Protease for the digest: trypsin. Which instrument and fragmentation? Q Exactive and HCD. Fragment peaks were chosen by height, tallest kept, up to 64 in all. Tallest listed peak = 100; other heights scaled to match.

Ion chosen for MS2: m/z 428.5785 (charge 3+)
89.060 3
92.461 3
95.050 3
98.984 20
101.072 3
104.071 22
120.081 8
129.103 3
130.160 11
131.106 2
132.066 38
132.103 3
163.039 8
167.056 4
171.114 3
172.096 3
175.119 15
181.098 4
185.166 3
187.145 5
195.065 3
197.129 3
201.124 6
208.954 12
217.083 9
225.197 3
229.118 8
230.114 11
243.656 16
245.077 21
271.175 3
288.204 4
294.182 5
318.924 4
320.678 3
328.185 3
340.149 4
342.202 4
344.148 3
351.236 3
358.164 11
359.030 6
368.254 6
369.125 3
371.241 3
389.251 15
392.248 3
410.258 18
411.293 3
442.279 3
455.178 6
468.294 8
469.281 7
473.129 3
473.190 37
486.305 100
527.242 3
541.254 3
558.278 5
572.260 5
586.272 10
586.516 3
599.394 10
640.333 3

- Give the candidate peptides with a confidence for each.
  1. DELDIVIPTIR, 0.99

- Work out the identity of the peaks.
  175.119 y1
288.204 y2
389.251 y3
486.305 y4
243.656 y4++
599.394 y5
245.077 b2
358.164 b3
473.190 b4
586.272 b5
271.175 y2-NH3
371.241 y3-H2O
468.294 y4-H2O
469.281 y4-NH3
340.149 b3-H2O
455.178 b4-H2O
217.083 a2
558.278 a5
201.124 int. LD-CO
229.118 int. LD
328.185 int. DIV
342.202 int. LDI